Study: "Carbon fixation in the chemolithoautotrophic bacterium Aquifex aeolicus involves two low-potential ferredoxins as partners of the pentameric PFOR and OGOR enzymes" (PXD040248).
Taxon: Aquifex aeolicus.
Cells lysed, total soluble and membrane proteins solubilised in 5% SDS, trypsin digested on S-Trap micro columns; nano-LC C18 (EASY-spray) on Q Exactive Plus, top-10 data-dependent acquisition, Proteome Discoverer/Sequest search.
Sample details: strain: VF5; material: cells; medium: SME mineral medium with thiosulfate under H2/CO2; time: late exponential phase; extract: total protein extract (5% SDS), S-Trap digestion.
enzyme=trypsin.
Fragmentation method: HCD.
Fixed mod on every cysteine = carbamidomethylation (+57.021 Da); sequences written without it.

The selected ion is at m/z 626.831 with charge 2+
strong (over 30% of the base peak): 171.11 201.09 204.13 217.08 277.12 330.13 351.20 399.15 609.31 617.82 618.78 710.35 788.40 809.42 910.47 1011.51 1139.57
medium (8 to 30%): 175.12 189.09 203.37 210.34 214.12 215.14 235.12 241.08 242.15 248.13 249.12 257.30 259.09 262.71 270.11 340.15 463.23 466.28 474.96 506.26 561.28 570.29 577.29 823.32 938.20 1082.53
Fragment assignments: 171.11 -> b2; 242.15 -> b3; 466.28 -> y3; 506.26 -> y8^2; 561.28 -> y10-H2O^2; 570.29 -> y10^2; 617.82 -> precursor-H2O^2; 710.35 -> y5; 809.42 -> y6; 910.47 -> y7; 1011.51 -> y8; 1082.53 -> y9; 1139.57 -> y10
Peptide candidates:
#1 IGATTVDEYRK [0.99]
Bond coverage: 7 of 10
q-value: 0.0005
Specificity: one end was not made by the enzyme
Order not shown by the fragments: D7-E8, Y9-K11